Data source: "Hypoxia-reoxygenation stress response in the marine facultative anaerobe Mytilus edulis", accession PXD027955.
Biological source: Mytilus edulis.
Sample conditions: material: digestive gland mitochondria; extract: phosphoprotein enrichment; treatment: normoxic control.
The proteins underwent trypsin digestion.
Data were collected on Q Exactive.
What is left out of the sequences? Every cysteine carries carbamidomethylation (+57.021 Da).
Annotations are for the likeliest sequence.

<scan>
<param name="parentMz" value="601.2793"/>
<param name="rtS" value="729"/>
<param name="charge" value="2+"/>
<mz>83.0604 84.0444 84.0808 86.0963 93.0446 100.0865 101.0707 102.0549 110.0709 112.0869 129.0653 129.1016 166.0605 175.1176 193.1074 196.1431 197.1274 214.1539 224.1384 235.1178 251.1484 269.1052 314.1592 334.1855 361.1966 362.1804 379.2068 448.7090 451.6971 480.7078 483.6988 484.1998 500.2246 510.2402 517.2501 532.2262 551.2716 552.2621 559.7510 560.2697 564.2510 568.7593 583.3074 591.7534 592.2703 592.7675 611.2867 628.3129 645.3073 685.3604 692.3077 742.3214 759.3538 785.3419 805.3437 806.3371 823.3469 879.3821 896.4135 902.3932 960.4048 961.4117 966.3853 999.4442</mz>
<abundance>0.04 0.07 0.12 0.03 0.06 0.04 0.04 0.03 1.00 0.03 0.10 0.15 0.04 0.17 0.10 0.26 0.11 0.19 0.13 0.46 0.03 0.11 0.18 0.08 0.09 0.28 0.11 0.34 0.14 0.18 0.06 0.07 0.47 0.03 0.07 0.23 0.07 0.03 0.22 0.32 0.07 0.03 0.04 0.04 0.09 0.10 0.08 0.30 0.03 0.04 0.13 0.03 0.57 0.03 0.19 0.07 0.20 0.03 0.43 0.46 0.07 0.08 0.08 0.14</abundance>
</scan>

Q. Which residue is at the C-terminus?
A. R = arginine.

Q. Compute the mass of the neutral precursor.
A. From (m/z − 1.00728) × 2 we get 1200.544 Da.

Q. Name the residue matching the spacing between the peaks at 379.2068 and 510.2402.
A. Gap: 131.0334 | Match: methionine (M) | Residue mass: 131.0405

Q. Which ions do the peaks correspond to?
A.
imm H	110.07
y6-CH4SO	759.35
y7-CH4SO	896.41
y7-CH4SO^2	448.71
y5-CH4SO	628.31
b3-NH3	362.18
y6	823.35
a2	214.15
y7^2	480.71
y1	175.12
b2-H2O	224.14
y5	692.31
b3	379.21
p-NH3^2	592.77
p-H2O^2	592.27
b3-H2O	361.20
y7 M+1	961.41
y4	564.25
imm Q-NH3	84.04
y7	960.40
a1	101.07
imm L/I	86.10
imm R-NH3	112.09
b4	510.24

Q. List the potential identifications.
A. QIHMQNQM[+15.9949]R - secure, 99%